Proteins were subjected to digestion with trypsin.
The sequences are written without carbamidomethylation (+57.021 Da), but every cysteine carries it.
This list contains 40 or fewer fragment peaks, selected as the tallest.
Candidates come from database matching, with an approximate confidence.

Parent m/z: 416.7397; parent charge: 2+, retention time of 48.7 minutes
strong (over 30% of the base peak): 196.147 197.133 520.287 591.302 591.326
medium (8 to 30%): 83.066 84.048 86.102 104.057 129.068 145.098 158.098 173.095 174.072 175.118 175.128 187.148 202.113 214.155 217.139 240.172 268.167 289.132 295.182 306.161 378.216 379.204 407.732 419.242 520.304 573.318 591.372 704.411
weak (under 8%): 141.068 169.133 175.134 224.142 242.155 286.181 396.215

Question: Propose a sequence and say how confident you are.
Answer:
#1 QIATIMR (confidence 99%)

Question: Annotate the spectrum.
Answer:
- 175.118: y_1
- 214.155: a_2
- 289.132: y_2-NH3
- 306.161: y_2
- 407.732: precursor-H2O^2+
- 419.242: y_3
- 520.287: y_4
- 573.318: y_5-H2O
- 591.326: y_5
- 704.411: y_6

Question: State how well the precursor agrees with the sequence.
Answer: Calculated m/z: 416.7391; error: +1.4 ppm.

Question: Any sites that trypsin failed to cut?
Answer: No.

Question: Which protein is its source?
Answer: Lon protease (lon, P55995, Helicobacter pylori), residues 559 to 565.

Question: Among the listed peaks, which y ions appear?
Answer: y1, y2, y3, y4, y5 and y6.